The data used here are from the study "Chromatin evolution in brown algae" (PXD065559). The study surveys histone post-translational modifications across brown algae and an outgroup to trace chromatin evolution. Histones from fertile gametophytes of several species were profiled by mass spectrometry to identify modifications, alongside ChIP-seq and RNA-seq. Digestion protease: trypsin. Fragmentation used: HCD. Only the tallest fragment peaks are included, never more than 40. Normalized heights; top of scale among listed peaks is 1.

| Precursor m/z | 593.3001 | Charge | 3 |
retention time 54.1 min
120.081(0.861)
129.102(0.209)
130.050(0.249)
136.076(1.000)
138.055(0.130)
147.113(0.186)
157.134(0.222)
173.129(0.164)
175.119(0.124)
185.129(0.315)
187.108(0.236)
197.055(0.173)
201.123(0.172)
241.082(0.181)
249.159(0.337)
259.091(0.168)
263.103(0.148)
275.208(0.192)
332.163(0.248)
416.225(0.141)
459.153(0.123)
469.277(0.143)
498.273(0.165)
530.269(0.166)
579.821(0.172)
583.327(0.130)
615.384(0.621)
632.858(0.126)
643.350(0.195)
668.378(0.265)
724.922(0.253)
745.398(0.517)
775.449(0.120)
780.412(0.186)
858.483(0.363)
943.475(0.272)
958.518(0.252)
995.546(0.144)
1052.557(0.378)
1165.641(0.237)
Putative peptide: (+27.99)-TEFDVSLDEVPKDKK
Probability correct: 0.80
Also possible: T(+27.99)EFDVSLDEVPKDKK (prob. 0.10)
The site of the modification is ambiguous.
Measured neutral mass: 1776.878 Da
Peak identities (first sequence):
147.113	y1
275.208	y2
615.384	y5
958.518	y8
579.821	y10 2+
130.050	b1
259.091	b2
129.102	y1-H2O
187.108	y3-NH3 2+
241.082	b2-H2O
469.277	internal PKDK
120.081	F immonium